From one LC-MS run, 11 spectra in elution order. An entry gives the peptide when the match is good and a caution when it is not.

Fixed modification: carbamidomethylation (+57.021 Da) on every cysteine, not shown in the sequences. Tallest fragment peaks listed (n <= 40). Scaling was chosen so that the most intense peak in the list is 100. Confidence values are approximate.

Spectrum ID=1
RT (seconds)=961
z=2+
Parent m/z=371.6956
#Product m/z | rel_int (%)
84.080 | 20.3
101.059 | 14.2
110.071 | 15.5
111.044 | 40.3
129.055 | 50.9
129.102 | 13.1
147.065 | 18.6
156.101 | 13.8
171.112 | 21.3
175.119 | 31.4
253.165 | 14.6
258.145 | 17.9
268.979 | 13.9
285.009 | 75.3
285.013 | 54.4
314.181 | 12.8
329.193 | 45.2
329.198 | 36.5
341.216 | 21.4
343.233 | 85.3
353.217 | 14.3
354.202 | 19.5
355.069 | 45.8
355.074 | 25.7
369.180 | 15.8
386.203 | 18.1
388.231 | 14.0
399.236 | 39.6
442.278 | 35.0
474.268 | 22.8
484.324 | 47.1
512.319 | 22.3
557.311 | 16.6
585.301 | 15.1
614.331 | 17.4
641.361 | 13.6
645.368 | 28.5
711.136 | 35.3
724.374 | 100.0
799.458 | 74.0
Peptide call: QGDIGPR - very likely, 90%
Fragment assignments:
175.119 y1
329.193 y3
442.278 y4
557.311 y5
614.331 y6

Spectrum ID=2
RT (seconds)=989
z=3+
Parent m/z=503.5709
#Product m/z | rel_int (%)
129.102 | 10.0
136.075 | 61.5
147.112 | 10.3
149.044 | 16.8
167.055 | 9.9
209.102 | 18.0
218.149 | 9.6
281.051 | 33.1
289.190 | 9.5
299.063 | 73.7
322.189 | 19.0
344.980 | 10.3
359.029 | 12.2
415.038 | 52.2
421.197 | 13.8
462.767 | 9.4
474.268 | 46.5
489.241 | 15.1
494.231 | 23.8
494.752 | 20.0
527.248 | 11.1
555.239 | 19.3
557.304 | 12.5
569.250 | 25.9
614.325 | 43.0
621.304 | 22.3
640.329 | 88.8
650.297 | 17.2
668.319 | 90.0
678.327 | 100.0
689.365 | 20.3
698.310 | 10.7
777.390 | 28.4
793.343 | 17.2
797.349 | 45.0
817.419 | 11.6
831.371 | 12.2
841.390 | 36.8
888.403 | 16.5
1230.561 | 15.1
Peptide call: ITHCGVYGM[Oxidation]GQAAK - near certain, 99%
Fragment assignments:
147.112 y1
218.149 y2
289.190 y3
474.268 y5
621.304 y6
678.327 y7
841.390 y8
421.197 y8^2+
698.310 y13^2+
569.250 b5
668.319 b6
831.371 b7
888.403 b8
129.102 y1-H2O
557.304 y6-CH4SO
614.325 y7-CH4SO
777.390 y8-CH4SO
1230.561 y12-CH4SO
136.075 Y immonium

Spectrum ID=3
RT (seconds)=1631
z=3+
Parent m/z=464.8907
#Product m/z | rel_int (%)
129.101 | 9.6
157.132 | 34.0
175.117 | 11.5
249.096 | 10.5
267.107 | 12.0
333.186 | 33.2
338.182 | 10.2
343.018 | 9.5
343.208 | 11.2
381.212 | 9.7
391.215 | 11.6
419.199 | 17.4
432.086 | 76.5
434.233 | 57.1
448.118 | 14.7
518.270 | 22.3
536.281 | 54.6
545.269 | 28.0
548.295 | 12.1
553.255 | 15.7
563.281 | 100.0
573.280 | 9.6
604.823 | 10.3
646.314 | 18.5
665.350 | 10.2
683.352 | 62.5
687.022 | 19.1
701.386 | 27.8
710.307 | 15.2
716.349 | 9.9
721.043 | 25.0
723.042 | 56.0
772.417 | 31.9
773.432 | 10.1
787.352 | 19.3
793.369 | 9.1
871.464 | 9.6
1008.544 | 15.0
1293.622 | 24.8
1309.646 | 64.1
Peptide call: EHGLVFM[Oxidation]ETSAR - near certain, 99%
Fragment assignments:
175.117 y1
333.186 y3
434.233 y4
563.281 y5
710.307 y6
267.107 b2
536.281 b5
683.352 b6
545.269 y5-H2O
646.314 y6-CH4SO
249.096 b2-H2O
419.199 b4-H2O
518.270 b5-H2O

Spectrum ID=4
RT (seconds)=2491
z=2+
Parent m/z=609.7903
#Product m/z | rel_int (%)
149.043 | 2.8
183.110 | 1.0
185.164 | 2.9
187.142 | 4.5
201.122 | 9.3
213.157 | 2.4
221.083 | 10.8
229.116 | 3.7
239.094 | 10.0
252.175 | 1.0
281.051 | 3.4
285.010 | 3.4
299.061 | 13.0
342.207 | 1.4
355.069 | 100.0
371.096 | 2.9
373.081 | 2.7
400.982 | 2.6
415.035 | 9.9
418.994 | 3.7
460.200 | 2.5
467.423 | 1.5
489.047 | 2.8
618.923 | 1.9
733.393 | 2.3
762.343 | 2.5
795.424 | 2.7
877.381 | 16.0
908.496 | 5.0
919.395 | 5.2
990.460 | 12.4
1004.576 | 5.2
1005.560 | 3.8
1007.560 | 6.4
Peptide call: DLLDEEDIEK - very likely, 90%
Fragment assignments:
762.343 y6
877.381 y7
990.460 y8
229.116 b2
342.207 b3
201.122 a2

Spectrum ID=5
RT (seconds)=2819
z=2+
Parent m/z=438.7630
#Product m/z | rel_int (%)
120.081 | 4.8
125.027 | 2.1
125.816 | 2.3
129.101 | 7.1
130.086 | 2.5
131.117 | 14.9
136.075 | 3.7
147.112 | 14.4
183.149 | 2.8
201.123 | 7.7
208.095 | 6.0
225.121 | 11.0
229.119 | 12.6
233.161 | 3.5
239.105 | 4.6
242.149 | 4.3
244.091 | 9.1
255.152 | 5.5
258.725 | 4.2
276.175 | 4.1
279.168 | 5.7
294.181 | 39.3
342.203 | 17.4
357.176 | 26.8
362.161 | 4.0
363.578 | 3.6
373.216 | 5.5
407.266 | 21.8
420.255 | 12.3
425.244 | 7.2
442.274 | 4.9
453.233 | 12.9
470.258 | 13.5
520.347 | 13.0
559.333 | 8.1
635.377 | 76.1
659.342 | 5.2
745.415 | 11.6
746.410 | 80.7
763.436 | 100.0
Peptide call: IQDILFK - near certain, 99%
Fragment assignments:
147.112 y1
294.181 y2
407.266 y3
520.347 y4
635.377 y5
763.436 y6
242.149 b2
357.176 b3
470.258 b4
129.101 y1-H2O
130.086 y1-NH3
745.415 y6-H2O
746.410 y6-NH3
373.216 y6-H2O^2+
225.121 b2-NH3
453.233 b4-NH3
201.123 int DI-CO
229.119 int DI
244.091 int QD
342.203 int DIL
120.081 F immonium

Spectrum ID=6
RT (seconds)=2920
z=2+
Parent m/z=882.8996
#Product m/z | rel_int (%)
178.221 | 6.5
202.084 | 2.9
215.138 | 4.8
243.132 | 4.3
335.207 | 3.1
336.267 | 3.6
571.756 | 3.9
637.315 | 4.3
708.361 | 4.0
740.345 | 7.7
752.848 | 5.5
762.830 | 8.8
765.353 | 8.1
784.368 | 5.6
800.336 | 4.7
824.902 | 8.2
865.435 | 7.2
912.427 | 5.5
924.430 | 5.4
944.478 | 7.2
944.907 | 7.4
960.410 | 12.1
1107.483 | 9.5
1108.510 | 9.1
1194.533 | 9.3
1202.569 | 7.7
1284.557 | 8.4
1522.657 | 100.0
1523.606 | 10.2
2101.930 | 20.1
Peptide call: IEPSGSSFGYFACASGK - very likely, 90%
Fragment assignments:
740.345 y7
960.410 y9
1107.483 y10
1194.533 y11
1522.657 y15
243.132 b2
215.138 a2

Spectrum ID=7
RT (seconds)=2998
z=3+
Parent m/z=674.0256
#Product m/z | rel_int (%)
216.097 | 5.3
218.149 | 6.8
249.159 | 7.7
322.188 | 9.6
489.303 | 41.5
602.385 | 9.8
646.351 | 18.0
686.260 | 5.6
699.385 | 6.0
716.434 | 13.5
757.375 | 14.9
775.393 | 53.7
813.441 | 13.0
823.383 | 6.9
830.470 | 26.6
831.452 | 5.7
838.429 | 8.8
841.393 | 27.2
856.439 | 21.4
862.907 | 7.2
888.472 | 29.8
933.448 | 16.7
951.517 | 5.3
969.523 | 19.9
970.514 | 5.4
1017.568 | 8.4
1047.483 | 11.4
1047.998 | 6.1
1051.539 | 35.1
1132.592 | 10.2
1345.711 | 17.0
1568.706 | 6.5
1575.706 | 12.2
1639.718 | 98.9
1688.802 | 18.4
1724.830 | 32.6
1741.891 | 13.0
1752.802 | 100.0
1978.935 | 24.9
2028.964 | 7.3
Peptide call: EKVEVGDVIYIEANSGAVK - very likely, 90%
Fragment assignments:
646.351 y7
775.393 y8
888.472 y9
1051.539 y10
757.375 b7
856.439 b8
969.523 b9
1132.592 b10
838.429 b8-H2O
951.517 b9-H2O
216.097 int SGA
Likely co-fragmented peptide: ALHIM[Oxidation]DSGIGM[Oxidation]THQDLINNLGTIAK [z=4] - y2 218.149, b3 322.188, y5 489.303, y6 602.385, y7 716.434, y8 830.470, b15 1639.718, y16 1741.891, b16 1752.802

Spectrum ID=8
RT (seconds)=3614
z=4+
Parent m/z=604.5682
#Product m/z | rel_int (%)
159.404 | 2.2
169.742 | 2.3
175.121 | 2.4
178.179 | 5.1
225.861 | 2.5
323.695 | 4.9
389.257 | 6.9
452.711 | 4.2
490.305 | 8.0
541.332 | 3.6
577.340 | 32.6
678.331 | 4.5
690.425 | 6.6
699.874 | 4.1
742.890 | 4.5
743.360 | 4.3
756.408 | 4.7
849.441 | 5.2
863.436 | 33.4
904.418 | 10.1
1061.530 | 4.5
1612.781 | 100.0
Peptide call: YRPSGLDDLISHEEIISTITR - very likely, 90%
Fragment assignments:
175.121 y1
389.257 y3
490.305 y4
577.340 y5
690.425 y6
904.418 b8
452.711 b8^2+
1612.781 b14
863.436 b15^2+

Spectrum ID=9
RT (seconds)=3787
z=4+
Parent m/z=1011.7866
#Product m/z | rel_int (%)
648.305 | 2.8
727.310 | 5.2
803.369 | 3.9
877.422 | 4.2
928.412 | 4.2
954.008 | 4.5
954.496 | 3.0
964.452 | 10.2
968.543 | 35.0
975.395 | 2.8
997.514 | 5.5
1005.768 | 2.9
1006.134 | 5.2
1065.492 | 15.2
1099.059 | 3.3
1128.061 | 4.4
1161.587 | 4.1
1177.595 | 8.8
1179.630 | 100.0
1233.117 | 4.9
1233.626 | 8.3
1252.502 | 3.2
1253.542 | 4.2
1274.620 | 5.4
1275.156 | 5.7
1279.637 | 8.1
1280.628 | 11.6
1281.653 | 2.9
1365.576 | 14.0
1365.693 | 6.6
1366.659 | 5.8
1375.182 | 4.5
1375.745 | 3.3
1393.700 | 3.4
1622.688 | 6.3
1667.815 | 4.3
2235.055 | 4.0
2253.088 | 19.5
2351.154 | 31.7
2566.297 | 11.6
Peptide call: RFVLPEGYEADKVTSTLSSDGVLTISVPNPPGVQETLK - toss-up, 60%
Fragment assignments:
968.543 y9
1179.630 y11
954.008 b17^2+
997.514 b18^2+
2253.088 b21
1233.117 b23^2+
2566.297 b24
1375.745 y27-NH3^2+
2235.055 b21-H2O
1275.156 b24-NH3^2+
1375.182 b26-NH3^2+
1233.626 b23^2+ iso1
Likely co-fragmented peptide: TPQNSADCTYNLSSTLTLTSTQYNSHK [z=3] - y5 648.305, y8 964.452, y9 1065.492, b12 1365.576, y15 1667.815

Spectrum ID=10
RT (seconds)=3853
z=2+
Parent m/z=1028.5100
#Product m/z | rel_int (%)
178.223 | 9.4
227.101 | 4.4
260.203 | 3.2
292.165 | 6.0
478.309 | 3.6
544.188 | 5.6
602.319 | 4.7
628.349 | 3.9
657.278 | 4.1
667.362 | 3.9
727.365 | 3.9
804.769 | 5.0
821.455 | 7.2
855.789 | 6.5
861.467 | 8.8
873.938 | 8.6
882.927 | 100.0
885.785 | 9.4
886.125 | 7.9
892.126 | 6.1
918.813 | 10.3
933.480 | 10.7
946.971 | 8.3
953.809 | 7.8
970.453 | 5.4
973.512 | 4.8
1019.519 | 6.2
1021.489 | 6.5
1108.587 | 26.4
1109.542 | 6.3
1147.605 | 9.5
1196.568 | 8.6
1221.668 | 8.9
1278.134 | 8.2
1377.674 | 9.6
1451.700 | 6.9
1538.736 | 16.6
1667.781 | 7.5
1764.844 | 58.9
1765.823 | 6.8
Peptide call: YKPESDDLSAETIEAFLK - very likely, 90%
Fragment assignments:
478.309 y4
1108.587 y10
1221.668 y11
1451.700 y13
1538.736 y14
1667.781 y15
1764.844 y16
882.927 y16^2+
946.971 y17^2+
292.165 b2
933.480 y8-NH3
873.938 y16-H2O^2+
1019.519 precursor-H2O^2+
227.101 int PE
544.188 int PESDD

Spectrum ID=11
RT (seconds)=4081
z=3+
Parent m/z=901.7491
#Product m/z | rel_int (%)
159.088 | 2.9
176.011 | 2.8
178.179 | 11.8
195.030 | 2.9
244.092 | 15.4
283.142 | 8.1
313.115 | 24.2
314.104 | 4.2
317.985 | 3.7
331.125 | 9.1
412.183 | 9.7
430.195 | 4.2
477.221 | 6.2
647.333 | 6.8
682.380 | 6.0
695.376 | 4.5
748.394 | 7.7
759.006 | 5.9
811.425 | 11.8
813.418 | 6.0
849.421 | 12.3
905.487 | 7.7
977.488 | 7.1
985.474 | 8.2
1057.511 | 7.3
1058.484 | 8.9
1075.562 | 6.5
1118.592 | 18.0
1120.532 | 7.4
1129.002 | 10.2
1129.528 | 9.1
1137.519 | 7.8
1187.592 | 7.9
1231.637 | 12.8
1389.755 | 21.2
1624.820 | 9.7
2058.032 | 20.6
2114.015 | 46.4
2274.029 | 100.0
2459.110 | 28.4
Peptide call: DQSVCGSCWSFGTIGHLEGAFFLK - very likely, 90%
Fragment assignments:
682.380 y6
811.425 y7
1118.592 y10
1389.755 y13
695.376 y13^2+
905.487 y16^2+
985.474 y17^2+
2114.015 y19
1057.511 y19^2+
2274.029 y20
1137.519 y20^2+
244.092 b2
331.125 b3
430.195 b4
1129.002 y20-NH3^2+
313.115 b3-H2O
314.104 b3-NH3
412.183 b4-H2O

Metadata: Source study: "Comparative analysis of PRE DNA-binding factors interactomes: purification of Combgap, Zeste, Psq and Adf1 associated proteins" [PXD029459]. The material is from Drosophila melanogaster. Sample details: strain: S2 cells; material: nuclear extract; extract: immunoprecipitation eluate. Enzymatic digestion was performed using trypsin. Instrument of acquisition: Orbitrap Fusion Lumos.